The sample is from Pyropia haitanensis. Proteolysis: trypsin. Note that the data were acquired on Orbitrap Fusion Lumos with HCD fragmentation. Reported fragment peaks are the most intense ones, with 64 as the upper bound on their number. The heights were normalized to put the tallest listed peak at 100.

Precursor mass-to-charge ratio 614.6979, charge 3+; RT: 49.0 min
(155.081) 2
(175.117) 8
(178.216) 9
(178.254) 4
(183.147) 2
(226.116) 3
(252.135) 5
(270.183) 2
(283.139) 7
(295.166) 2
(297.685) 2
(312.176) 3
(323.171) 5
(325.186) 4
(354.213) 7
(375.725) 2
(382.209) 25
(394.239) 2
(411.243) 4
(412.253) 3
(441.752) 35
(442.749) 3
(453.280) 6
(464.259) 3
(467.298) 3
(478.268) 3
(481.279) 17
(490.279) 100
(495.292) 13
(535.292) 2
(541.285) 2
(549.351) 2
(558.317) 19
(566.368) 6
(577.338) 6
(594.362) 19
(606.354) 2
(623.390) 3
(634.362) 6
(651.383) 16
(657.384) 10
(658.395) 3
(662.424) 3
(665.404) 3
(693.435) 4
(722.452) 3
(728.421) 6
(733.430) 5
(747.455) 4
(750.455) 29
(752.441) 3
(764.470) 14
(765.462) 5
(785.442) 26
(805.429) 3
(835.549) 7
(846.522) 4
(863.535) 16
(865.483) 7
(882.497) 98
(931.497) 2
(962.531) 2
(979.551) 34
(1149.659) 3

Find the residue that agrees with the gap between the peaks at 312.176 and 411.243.
Peak-to-peak difference 99.067; matches valine (V), residue mass 99.068.

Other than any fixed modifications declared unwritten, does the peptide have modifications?
No modifications to list.

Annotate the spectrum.
internal PG = 155.08, y1 = 175.12, internal PPG = 252.14, internal IVG = 270.18, internal PAN = 283.14, y2 = 312.18, internal PPGA = 323.17, internal PGAV = 325.19, a4 = 354.21, b4 = 382.21, y3 = 411.24, y8++ = 441.75, a5 = 453.28, b5 = 481.28, y9++ = 490.28, internal PANVI = 495.29, y4-NH3 = 541.29, y4 = 558.32, a6 = 566.37, b6-NH3 = 577.34, b6 = 594.36, y5 = 657.38, b7 = 693.44, a8 = 722.45, y6 = 728.42, b8-NH3 = 733.43, b8 = 750.46, y7 = 785.44, b9 = 863.54, y8 = 882.50, y9-NH3 = 962.53, y9 = 979.55, y11 = 1149.66

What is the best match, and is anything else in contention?
VPANVIVGLPPGAVFVHR
Confidence: 98%

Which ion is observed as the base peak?
m/z 490.279 is y9++: the last 9 residues (PPGAVFVHR), charge 2+.

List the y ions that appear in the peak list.
y1, y2, y3, y4, y5, y6, y7, y8, y9 and y11.

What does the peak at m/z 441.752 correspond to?
It is y8++ at m/z 441.752: the last 8 residues (PGAVFVHR), charge 2+.

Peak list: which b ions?
b4, b5, b6, b7, b8 and b9.